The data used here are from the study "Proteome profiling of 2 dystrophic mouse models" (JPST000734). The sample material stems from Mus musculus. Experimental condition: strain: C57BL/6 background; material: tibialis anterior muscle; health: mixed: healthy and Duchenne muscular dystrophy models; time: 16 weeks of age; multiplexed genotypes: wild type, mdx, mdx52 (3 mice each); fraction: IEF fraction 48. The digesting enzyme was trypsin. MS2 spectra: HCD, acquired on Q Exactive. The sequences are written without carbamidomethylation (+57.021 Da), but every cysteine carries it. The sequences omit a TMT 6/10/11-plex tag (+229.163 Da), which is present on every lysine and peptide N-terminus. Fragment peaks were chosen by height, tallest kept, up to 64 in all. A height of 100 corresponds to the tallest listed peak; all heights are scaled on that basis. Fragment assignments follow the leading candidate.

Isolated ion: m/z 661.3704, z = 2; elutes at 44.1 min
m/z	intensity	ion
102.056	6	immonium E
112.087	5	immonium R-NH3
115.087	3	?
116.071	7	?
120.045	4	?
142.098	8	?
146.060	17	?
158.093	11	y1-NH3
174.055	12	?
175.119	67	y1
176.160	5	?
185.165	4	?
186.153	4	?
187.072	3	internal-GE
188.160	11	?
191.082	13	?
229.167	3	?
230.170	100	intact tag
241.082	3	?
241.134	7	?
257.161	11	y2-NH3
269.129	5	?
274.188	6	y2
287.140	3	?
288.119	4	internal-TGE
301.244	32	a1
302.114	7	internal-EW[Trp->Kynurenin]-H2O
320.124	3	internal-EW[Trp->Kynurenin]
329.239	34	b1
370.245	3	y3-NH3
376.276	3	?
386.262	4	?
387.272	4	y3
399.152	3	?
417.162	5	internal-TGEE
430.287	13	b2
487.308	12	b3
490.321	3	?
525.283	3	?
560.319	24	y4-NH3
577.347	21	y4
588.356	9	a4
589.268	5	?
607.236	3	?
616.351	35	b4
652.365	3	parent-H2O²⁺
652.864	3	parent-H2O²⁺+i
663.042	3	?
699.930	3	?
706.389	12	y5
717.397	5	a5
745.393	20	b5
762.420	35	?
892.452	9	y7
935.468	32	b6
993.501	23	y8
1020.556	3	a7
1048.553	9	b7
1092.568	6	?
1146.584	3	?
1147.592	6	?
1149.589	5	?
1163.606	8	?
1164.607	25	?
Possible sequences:
* VTGEEW[Trp->Kynurenin]LVR (confidence 90%)
PTMs: oxidation to kynurenine on W6 | Precursor mass error: +1.7 ppm | Explained intensity: 70% | Bonds covered: 8 of 8 | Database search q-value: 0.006 | Residues the ladder does not order: none